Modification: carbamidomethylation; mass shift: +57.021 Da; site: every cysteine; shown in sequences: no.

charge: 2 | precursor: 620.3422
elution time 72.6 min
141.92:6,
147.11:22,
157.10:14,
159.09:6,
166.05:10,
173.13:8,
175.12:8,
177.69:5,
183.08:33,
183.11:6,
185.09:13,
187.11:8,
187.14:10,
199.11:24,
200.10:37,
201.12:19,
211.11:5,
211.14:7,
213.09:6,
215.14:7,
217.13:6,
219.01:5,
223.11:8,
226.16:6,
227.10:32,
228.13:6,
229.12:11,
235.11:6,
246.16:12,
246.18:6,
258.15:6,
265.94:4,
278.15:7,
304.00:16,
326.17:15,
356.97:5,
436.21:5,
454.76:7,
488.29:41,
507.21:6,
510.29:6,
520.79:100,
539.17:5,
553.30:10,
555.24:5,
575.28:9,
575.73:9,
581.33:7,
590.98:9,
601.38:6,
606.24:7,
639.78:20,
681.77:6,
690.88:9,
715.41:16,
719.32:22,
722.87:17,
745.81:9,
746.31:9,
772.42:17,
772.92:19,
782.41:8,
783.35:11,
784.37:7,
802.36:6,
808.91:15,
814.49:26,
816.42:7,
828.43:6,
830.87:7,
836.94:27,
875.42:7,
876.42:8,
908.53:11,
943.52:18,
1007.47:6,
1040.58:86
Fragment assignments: 147.11 is y1; 183.08 is b2-17; 200.10 is b2; 278.15 is y2; 326.17 is int(PEV); 488.29 is y4; 520.79 is y9^2+; 553.30 is int(PEVNL); 601.38 is y5; 715.41 is y6; 814.49 is y7; 943.52 is y8; 1040.58 is y9
Sequence: AQPEVNLPLMK
Estimated confidence: very high
PTMs: none | Cleavages seen: 8 of 10 | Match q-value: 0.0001 | Organism: Bos taurus | Neutral mass: 1238.670 Da | Residues whose order the peaks leave open: A1-Q2, P8-L9

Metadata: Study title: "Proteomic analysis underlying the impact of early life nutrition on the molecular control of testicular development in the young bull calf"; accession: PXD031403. The sample comes from Bos taurus. Recorded for this sample: material: testes parenchyma. Proteolytic enzyme: trypsin. MS2 spectra: HCD, acquired on Q Exactive.